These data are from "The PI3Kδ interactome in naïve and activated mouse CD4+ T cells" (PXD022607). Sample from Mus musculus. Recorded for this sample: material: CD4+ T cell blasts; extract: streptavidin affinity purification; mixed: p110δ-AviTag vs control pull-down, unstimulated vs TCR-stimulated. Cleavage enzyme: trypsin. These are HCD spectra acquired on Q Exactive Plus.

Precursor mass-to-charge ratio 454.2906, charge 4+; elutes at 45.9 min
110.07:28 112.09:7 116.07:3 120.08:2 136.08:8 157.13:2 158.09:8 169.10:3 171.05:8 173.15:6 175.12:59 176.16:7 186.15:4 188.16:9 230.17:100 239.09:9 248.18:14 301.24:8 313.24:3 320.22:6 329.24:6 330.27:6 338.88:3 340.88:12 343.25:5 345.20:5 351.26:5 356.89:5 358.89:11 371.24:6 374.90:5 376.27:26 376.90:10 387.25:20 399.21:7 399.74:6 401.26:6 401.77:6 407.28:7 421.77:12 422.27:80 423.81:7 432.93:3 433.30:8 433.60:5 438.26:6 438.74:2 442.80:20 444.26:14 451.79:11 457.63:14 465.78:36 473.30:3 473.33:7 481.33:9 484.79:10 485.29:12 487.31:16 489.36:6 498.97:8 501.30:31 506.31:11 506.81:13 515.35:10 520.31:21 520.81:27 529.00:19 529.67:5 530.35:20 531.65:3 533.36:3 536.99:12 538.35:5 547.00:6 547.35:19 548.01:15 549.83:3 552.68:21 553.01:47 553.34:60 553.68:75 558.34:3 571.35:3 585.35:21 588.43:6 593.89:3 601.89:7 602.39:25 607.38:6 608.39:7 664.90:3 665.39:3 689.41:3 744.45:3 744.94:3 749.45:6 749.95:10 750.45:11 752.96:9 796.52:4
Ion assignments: {"y1 +R": 175.12, "y5^2": 407.28, "y6^2 +A": 442.80, "y8^3 +K(+229.16)E": 457.63, "b1 +(+229.16)-V": 329.24, "b2 +D": 444.26, "b3^2 +K(+229.16)": 401.26, "b4^2 +E": 465.78, "b5^2 +A": 501.30, "b6^2 +P": 549.83, "b7^2 +A": 585.35, "b9^3 +IK(+229.16)": 547.35, "y1-NH3": 158.09, "y2-NH3": 515.35, "y5-NH3": 796.52, "a1": 301.24, "K(+229.16)EA internal": 558.34, "imm R-NH3": 112.09, "whole tag": 230.17}
Match: (+229.16)-VDK(+229.16)EAPAIK(+229.16)R, probability 0.99
Modified residues: a TMT 6/10/11-plex tag on the N-terminus, a TMT 6/10/11-plex tag on K3 and a TMT 6/10/11-plex tag on K9
Elemental formula: C73[13C]12H147N18[15N]3O21
Calculated monoisotopic mass: 1813.1394 Da
Error: -3.4 ppm
Matched intensity: 29%
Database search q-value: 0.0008
Source protein: Protein kinase C binding protein 1 (Zmynd8, Q80Y82)
Position in protein: 651-660
Species: Mus musculus
Precursor neutral mass: 1813.133 Da
Order not fixed by the main ion series: I8-K9